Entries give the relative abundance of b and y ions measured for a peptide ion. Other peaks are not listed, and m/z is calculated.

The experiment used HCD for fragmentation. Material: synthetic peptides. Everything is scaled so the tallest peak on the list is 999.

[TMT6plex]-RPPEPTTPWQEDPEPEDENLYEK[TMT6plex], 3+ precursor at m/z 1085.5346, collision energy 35
355.2133[60] b4++,
376.2757[529] y1,
386.2713[350] b1,
504.7874[60] b7++,
505.3183[370] y2,
553.3138[40] b8++,
646.3535[110] b9++,
668.3817[659] y3,
683.3404[100] y9++,
709.4194[290] b4,
710.3828[230] b10++,
774.9041[180] b11++,
781.4657[240] y4,
832.4175[999] b12++,
880.9439[70] b13++,
895.5087[240] y5,
945.4652[150] b14++,
1008.5676[230] b7,
1024.5513[210] y6,
1116.0264[60] b17++,
1139.5781[190] y7,
1268.6207[100] y8,
1291.6996[90] b9,
1365.6736[529] y9,
1419.7582[70] b10,
1548.8008[80] b11,
1591.7689[330] y11,
1663.8278[320] b12,
1889.9231[60] b14

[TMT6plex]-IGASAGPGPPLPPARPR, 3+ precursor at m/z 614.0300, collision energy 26
175.1190[120] y1,
272.1717[90] y2,
347.2114[559] y6++,
471.3128[110] b3,
500.8062[440] y9++,
577.8433[190] y11++,
596.3627[140] y5,
629.3820[190] b5,
685.3886[110] y14++,
686.4034[559] b6,
693.4155[939] y6,
749.4178[370] y16++,
784.9592[280] b15++,
840.4777[999] b8,
903.5523[410] y8,
1000.6050[110] y9,
1147.6672[370] b11

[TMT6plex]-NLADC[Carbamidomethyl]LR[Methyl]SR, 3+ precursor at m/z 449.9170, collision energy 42
175.1190[360] y1,
262.1510[370] y2,
273.1795[40] y4++,
344.2131[999] b1,
353.1949[719] y5++,
410.7083[40] y6++,
432.2677[20] y3,
446.2269[80] y7++,
457.2972[689] b2,
502.7689[60] y8++,
528.3343[330] b3,
545.3518[40] y4,
643.3613[519] b4,
705.3824[30] y5,
803.3919[210] b5,
891.4465[20] y7,
916.4760[30] b6

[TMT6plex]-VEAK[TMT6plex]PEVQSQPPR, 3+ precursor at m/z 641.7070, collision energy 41
175.1190[250] y1,
272.1717[80] y2,
329.2386[330] b1,
369.2245[519] y3,
443.7917[609] b4++,
458.2812[480] b2,
492.3181[30] b5++,
497.2831[110] y4,
529.3184[250] b3,
556.8394[779] b6++,
584.3151[180] y5,
606.3737[380] b7++,
670.4030[400] b8++,
697.9013[100] y10++,
712.3737[150] y6,
713.9189[210] b9++,
733.4199[200] y11++,
777.9482[140] b10++,
797.9412[230] y12++,
811.4421[330] y7,
875.0010[100] b12++,
886.5762[70] b4,
940.4847[90] y8,
1037.5375[999] y9,
1112.6716[30] b6,
1394.7953[20] y10,
1465.8324[20] y11,
1594.8750[50] y12

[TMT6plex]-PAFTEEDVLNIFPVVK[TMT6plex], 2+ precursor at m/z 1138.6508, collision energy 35
376.2757[539] y1,
398.2601[240] b2,
475.3441[330] y2,
545.3285[210] b3,
574.4125[30] y3,
646.3762[110] b4,
671.4653[999] y4,
775.4188[190] b5,
818.5338[400] y5,
904.4614[140] b6,
931.6178[80] y6,
1019.4883[689] b7,
1045.6608[120] y7,
1118.5568[410] b8,
1158.7448[70] y8,
1231.6407[280] b9,
1257.8132[60] y9,
1345.6837[460] b10,
1372.8402[40] y10,
1458.7678[240] b11,
1501.8827[30] y11,
1605.8362[190] b12,
1630.9253[10] y12,
1731.9730[20] y13,
1801.9574[20] b14,
1901.0258[20] b15

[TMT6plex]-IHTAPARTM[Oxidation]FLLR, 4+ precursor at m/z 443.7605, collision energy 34
175.1190[245] y1,
240.6602[641] b2++,
288.2030[57] y2,
291.1841[490] b3++,
326.7026[94] b4++,
343.2543[565] b1,
374.2147[189] y9+++,
401.2871[57] y3,
480.3132[547] b2,
512.2921[151] y8++,
548.3555[94] y4,
560.8184[999] y9++,
581.3608[38] b3,
596.3370[151] y10++,
646.8608[75] y11++,
652.3979[19] b4

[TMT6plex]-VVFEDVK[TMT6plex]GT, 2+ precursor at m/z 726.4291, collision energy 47
329.2386[999] b1,
428.3070[500] b2,
534.3448[230] y3,
575.3754[180] b3,
633.4133[190] y4,
704.4180[130] b4,
748.4402[60] y5,
819.4450[609] b5,
877.4828[40] y6,
918.5134[40] b6,
1024.5513[40] y7,
1123.6196[20] y8

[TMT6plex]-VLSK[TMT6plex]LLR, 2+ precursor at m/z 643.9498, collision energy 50
175.1190[999] y1,
288.2030[130] y2,
329.2386[909] b1,
401.2871[90] y3,
442.3227[470] b2,
443.8099[80] b4++,
500.3520[40] b5++,
529.3547[270] b3,
845.5770[150] y5,
886.6126[50] b4,
958.6611[130] y6

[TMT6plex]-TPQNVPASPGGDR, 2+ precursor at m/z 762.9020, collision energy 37
175.1190[400] y1,
290.1459[10] y2,
331.2179[989] b1,
347.1674[20] y3,
378.6854[10] y8++,
404.1888[20] y4,
501.2416[200] y5,
556.3292[100] b3,
588.2736[70] y6,
597.7968[70] y12++,
659.3107[60] y7,
670.3721[360] b4,
756.3635[889] y8,
769.4406[370] b5,
855.4319[140] y9,
866.4933[10] b6,
937.5305[60] b7,
969.4749[170] y10,
1024.5625[100] b8,
1097.5334[50] y11,
1194.5862[999] y12,
1350.6851[70] b12

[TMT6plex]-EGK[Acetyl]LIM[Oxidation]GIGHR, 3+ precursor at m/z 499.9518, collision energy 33
175.1190[120] y1,
185.1033[10] y3++,
241.6453[20] y4++,
270.1561[30] y5++,
293.6735[290] b3++,
312.1779[80] y2,
343.6738[160] y6++,
350.2156[160] b4++,
359.2128[20] b1,
369.1993[320] y3,
400.2158[110] y7++,
406.7576[90] b5++,
416.2343[20] b2,
456.7578[20] y8++,
480.2753[80] b6++,
482.2834[100] y4,
508.7860[20] b7++,
539.3049[729] y5,
586.3398[899] b3,
686.3403[619] y6,
699.4238[999] b4,
799.4243[110] y7,
812.5079[250] b5,
912.5084[20] y8,
959.5433[20] b6,
1016.5648[30] b7

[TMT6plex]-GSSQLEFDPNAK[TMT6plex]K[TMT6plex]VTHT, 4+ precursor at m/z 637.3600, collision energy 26
257.1244[40] y2,
358.1721[30] y3,
374.2237[10] b2,
461.2557[40] b3,
485.3012[999] y9+++,
523.6436[50] y10+++,
572.6663[130] y11+++,
586.3818[10] y6++,
589.3143[340] b4,
615.6805[50] y12+++,
621.9003[30] y7++,
653.3752[30] y13+++,
678.9218[20] y8++,
702.3984[140] b5,
727.4482[390] y9++,
730.4226[30] b14+++,
764.1052[30] b15+++,
784.9617[100] y10++,
831.4410[100] b6,
858.4958[170] y11++,
923.0172[80] y12++,
979.5592[20] y13++,
1093.5364[120] b8

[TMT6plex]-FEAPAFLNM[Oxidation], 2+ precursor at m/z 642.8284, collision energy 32
166.0532[280] y1,
280.0962[410] y2,
377.2386[40] b1,
393.1802[60] y3,
506.2812[200] b2,
540.2487[20] y4,
577.3184[509] b3,
674.3711[70] b4,
745.4082[969] b5,
892.4766[999] b6,
1005.5607[300] b7,
1119.6036[100] b8